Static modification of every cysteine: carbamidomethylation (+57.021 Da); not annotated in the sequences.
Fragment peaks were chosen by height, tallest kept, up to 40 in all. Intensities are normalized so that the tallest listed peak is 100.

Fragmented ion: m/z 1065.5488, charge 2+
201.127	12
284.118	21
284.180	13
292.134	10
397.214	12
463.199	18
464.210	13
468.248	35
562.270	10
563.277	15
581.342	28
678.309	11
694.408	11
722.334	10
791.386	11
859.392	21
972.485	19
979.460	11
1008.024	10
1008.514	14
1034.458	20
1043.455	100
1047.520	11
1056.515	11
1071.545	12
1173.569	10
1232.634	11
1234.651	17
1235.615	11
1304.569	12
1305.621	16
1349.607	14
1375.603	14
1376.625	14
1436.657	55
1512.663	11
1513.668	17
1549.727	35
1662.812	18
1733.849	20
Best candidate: DPALALLSDYVLHNSNTMR - 0.99
Modified residues: none | Monoisotopic mass: 2129.0575 Da | Error: +12.0 ppm | Explained intensity: 39% | Bonds covered: 10 of 18 | Protein's organism: Homo sapiens | Observed mass: 2129.083 Da | Cleavage: one end was not made by the enzyme | Order not fixed by the main ion series: P2-L4, D9-Y10, N14-R19
Matched peaks:
722.334  y6
859.392  y7
972.485  y8
1071.545  y9
1349.607  y11
1436.657  y12
1549.727  y13
1662.812  y14
1733.849  y15
1008.024  y18++
397.214  b4
468.248  b5
694.408  b7
1056.515  parent-H2O++

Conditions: The sample derives from Homo sapiens. The sample: strain: HK-2; material: cells. The protein sample was treated with trypsin for digestion. Fragment spectra were generated by HCD and measured on Q Exactive.